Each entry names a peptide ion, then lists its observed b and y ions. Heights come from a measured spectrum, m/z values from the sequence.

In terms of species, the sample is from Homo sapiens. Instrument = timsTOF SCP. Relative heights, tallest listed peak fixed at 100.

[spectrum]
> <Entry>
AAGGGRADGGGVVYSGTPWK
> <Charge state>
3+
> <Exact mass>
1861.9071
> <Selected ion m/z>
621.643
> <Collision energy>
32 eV
m/z (Th),abundance,ion
333.192,27,y2
357.170,22,b9(2+)
414.191,51,b11(2+)
419.708,45,y7(2+)
430.245,100,y3
463.726,54,b12(2+)
469.243,39,y8(2+)
470.247,22,b6
513.260,56,b13(2+)
531.293,29,y4
588.314,33,y5
656.311,60,b8
675.346,67,y6
770.354,7,b10
827.375,50,b11
838.409,75,y7
860.924,30,y18(2+)
896.442,17,y19(2+)
926.444,61,b12
937.478,22,y8
1025.512,18,b13
1207.611,18,y12

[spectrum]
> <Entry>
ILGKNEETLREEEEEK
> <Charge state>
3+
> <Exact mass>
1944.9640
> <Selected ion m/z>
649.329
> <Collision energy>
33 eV
m/z (Th),abundance,ion
276.155,74,y2
663.283,18,y5
710.826,100,y11(2+)
831.894,76,y13(2+)
835.915,76,b14(2+)
860.405,100,y14(2+)
916.947,71,y15(2+)

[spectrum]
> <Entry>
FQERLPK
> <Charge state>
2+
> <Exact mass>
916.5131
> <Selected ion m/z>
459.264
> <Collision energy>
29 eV
m/z (Th),abundance,ion
244.166,23,y2
276.134,29,b2
357.250,9,y3
513.351,35,y4
561.278,88,b4
642.393,100,y5
674.362,67,b5
770.452,35,y6
771.415,37,b6

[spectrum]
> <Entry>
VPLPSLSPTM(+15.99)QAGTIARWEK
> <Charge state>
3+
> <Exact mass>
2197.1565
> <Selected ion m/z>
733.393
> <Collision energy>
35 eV
m/z (Th),abundance,ion
310.213,46,b3
407.265,55,b4
462.235,11,y3
494.297,39,b5
580.315,5,y10(2+)
607.381,63,b6
689.373,68,y5
694.413,31,b7
796.398,62,y14(2+)
802.457,41,y6
892.514,41,b9
896.457,100,y16(2+)
903.505,18,y7
944.983,60,y17(2+)
960.526,21,y8
962.011,71,b18(2+)
1001.525,51,y18(2+)
1026.533,62,b19(2+)
1031.563,24,y9

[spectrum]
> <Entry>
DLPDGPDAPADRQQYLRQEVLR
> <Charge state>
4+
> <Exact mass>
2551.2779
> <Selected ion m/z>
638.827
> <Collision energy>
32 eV
m/z (Th),abundance,ion
457.283,90,y7(2+)
602.844,99,y9(2+)
744.923,23,y11(2+)
800.474,75,y6
922.000,100,y15(2+)

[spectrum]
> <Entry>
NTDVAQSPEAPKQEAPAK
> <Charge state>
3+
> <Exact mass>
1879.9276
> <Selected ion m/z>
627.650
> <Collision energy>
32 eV
m/z (Th),abundance,ion
216.098,40,b2
315.203,40,y3
331.125,40,b3
386.240,40,y4
430.193,63,b4
434.748,36,y8(2+)
470.267,26,y9(2+)
501.230,67,b5
515.282,32,y5
534.788,20,y10(2+)
583.314,47,y11(2+)
619.804,65,b12(2+)
626.830,94,y12(2+)
629.289,66,b6
643.341,56,y6
690.859,49,y13(2+)
716.321,21,b7
726.378,61,y14(2+)
771.436,19,y7
775.912,52,y15(2+)
833.426,100,y16(2+)
867.918,46,b17(2+)
868.489,21,y8
883.950,41,y17(2+)
939.526,50,y9
1068.568,32,y10
1165.621,21,y11
1252.653,16,y12

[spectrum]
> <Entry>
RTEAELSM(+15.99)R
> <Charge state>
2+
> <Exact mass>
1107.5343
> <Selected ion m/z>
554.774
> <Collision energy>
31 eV
m/z (Th),abundance,ion
387.199,25,b3
409.186,61,y3
458.236,44,b4
522.270,78,y4
587.278,37,b5
651.313,44,y5
722.350,100,y6
934.430,38,b8
952.440,37,y8

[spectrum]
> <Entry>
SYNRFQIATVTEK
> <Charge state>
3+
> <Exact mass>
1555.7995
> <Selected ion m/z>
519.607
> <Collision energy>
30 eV
m/z (Th),abundance,ion
334.661,54,b5(2+)
377.203,50,y3
398.690,71,b6(2+)
455.233,49,b7(2+)
476.271,42,y4
521.247,20,b4
577.319,48,y5
648.356,21,y6
653.859,100,y11(2+)
668.315,29,b5
761.440,31,y7
796.374,33,b6
909.458,19,b7

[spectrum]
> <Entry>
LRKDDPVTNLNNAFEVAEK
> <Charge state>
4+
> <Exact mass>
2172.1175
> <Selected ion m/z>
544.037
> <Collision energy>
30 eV
m/z (Th),abundance,ion
270.192,36,b2
276.155,91,y2
314.674,52,b5(2+)
347.193,58,y3
361.690,79,y6(2+)
398.287,25,b3
412.735,43,b7(2+)
446.261,40,y4
454.230,45,y8(2+)
463.259,55,b8(2+)
513.314,41,b4
520.280,76,b9(2+)
567.793,45,y10(2+)
575.304,42,y5
576.822,35,b10(2+)
628.341,42,b5
633.844,43,b11(2+)
675.338,27,y12(2+)
690.865,52,b12(2+)
722.372,100,y6
725.394,28,b6
726.384,34,b13(2+)
793.409,30,y7
824.462,30,b7
907.452,29,y8
925.510,27,b8
1021.495,18,y9
1039.553,17,b9
1349.670,17,y12

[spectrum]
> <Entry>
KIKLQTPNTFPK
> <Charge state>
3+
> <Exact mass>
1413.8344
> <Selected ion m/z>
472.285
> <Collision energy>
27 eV
m/z (Th),abundance,ion
244.166,82,y2
352.192,100,y6(2+)
356.739,64,b6(2+)
370.281,55,b3
391.234,61,y3
492.282,44,y4
586.345,58,b10(2+)
587.335,22,y10(2+)
703.377,54,y6
804.425,85,y7

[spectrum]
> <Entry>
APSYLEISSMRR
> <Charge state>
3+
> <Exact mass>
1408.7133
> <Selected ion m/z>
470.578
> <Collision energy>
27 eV
m/z (Th),abundance,ion
331.220,23,y2
375.208,30,y6(2+)
439.729,29,y7(2+)
496.271,29,y8(2+)
549.293,15,y4
577.803,24,y9(2+)
621.319,100,y10(2+)
636.325,21,y5
661.319,6,b6
669.845,17,y11(2+)
749.409,25,y6
774.403,14,b7
861.435,15,b8
878.451,19,y7
991.535,15,y8